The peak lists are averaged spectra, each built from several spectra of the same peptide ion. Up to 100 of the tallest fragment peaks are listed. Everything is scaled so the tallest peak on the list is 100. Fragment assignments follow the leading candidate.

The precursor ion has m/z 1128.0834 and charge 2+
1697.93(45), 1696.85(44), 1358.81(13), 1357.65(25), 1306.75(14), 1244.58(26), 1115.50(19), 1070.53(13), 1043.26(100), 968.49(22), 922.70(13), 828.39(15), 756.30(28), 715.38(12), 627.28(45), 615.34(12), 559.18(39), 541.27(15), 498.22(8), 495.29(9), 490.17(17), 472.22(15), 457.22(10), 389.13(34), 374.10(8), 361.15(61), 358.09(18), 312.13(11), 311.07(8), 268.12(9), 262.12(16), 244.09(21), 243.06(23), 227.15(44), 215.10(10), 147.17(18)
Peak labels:
y1 +K: 147.17
y2 +D: 262.12
y4 +VE: 490.17
y5 +H: 627.28
y6 +E: 756.30
y8 +VL: 968.49
y9 +F: 1115.50
y10 +E: 1244.58
y11 +L: 1357.65
y14 +PEL: 1696.85
y15++ +F: 922.70
y18++ +PSG: 1043.26
b3 +GLP: 268.12
b6 +SGF: 559.18
y3-NH3: 374.10
y4-H2O: 472.22
b6-H2O: 541.27
y11 M+1: 1358.81
y14 M+1: 1697.93
Candidate peptides: {"GLPSGFPELLEFVLEHVEDK": "confident"}
Monoisotopic mass: 2254.1522 Da
Intensity explained: 61%
Bond coverage: 13 of 19
Residues whose order the peaks leave open: G1-L2, S4-G5, P7-L9, V13-L14, V17-E18

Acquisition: The sample was taken from Zea mays. For these spectra the fragmentation method was HCD. Fragments were measured at unit resolution, so match them within 0.5 m/z.